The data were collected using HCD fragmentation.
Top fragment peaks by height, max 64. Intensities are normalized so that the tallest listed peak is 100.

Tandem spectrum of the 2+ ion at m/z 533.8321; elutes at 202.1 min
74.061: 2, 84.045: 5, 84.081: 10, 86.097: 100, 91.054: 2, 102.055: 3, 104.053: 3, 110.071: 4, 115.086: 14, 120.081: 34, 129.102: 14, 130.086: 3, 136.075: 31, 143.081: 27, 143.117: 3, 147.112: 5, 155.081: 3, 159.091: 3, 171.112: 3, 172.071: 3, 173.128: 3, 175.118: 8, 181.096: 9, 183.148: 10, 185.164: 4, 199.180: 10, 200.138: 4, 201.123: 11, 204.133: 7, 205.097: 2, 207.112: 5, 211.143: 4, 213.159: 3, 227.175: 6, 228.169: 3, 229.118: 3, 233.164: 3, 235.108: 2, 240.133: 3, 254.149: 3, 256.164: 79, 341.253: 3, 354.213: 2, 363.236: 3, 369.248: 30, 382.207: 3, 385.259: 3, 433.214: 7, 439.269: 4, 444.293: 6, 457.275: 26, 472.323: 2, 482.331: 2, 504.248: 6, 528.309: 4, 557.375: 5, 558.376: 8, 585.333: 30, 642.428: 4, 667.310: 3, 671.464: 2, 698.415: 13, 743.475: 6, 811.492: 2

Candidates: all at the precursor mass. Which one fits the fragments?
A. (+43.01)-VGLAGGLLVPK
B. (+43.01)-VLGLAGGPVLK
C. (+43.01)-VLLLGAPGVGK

Result: C, (+43.01)-VLLLGAPGVGK.

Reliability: very strong
Peak labels: 147.112 (y1), 204.133 (y2), 457.275 (y5), 528.309 (y6), 585.333 (y7), 698.415 (y8), 811.492 (y9), 143.081 (b1), 256.164 (b2), 369.248 (b3), 482.331 (b4), 129.102 (y1-H2O), 130.086 (y1-NH3), 115.086 (a1), 228.169 (a2), 341.253 (a3), 143.117 (internal-LG-CO), 155.081 (internal-PG), 171.112 (internal-LG), 199.180 (internal-LL-CO), 227.175 (internal-LL), 254.149 (internal-PGV), 84.081 (K-NH3 immonium), 86.097 (L/I immonium)